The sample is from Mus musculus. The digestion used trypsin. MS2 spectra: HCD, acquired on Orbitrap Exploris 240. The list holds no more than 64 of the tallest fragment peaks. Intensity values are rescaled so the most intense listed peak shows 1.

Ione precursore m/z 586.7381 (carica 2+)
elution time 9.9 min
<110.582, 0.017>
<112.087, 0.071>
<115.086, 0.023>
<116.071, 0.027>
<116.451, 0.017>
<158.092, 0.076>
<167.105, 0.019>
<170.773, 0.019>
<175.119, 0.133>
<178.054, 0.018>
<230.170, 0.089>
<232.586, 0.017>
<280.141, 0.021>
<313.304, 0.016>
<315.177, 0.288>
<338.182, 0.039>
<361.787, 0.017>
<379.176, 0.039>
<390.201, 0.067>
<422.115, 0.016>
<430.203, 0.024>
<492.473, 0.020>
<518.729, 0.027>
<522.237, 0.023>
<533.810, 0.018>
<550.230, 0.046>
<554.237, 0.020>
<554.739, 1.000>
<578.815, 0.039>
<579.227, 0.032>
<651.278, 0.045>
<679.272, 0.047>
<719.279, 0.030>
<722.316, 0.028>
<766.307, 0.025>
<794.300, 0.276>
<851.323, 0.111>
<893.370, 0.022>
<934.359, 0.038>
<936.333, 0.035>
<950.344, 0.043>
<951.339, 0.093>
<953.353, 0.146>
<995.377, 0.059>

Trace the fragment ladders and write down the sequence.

Precursor m/z = 586.7381, charge = 2+, neutral mass = 1171.462 Da.

The b series is read from the N-terminus and starts from a proton (1.007):
b1 390.201: +389.194 = C(+57.02) with the terminal +229.16
b2 550.230: +160.029 = C(+57.02)
b3 679.272: +129.042 = E
b4 794.300: +115.028 = D
b5 851.323: +57.023 = G
Last b ion to whole peptide (MH+, less water): 303.14 = perhaps M(+15.99) + R (order unknown)

From these steps alone: (+229.16)-C(+57.02)C(+57.02)EDG[303.14 Da].

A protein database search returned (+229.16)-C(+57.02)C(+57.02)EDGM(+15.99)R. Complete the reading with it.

303.14 = M(+15.99)R (calculated 303.137)
Peptide mass: 1171.462 Da (calculated).

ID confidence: very high
Peak assignments: y1 (175.119) | y3 (379.176) | b1 (390.201) | b2 (550.230) | b3 (679.272) | b4 (794.300) | b5 (851.323) | y1-NH3 (158.092) | y3-CH4SO (315.177) | y4-CH4SO (430.203) | y6-CH4SO (719.279) | b6-CH4SO (934.359) | a2 (522.237) | a3 (651.278) | a4 (766.307) | parent-CH4SO 2+ (554.739) | immonium R-NH3 (112.087) | cleaved tag (230.170)